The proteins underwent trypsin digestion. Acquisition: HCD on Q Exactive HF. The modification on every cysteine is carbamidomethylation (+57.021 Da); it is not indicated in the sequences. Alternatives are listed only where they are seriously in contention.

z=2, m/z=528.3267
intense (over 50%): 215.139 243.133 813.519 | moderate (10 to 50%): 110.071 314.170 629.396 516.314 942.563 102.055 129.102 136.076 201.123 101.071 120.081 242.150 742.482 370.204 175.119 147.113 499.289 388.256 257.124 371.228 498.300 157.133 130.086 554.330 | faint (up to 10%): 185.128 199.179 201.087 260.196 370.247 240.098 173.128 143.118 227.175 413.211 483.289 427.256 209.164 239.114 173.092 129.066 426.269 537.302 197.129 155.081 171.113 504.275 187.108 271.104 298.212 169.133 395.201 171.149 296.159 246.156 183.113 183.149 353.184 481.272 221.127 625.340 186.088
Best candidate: IEALIQQLK, probability 99%
Mods: none
Elemental formula: C48H86N12O14
Theoretical neutral mass: 1054.6386 Da
Cleavages seen: 8 of 8
Observed mass: 1054.639 Da
Ion assignments: y1 = 147.11, y2 = 260.20, y3 = 388.26, y4 = 516.31, y5 = 629.40, y6 = 742.48, y7 = 813.52, y8 = 942.56, b2 = 243.13, b3 = 314.17, b4 = 427.26, y1-H2O = 129.10, y1-NH3 = 130.09, y3-H2O = 370.25, y3-NH3 = 371.23, y4-H2O = 498.30, y4-NH3 = 499.29, b3-H2O = 296.16, a2 = 215.14, internal AL-CO = 157.13, internal EA-CO = 173.09, internal AL = 185.13, internal LI-CO = 199.18, internal EA = 201.09, internal LI = 227.18, internal IQ = 242.15, internal QQ = 257.12, internal ALI = 298.21, internal ALIQ = 426.27, internal LIQQ = 483.29, imm Q = 101.07, imm E = 102.06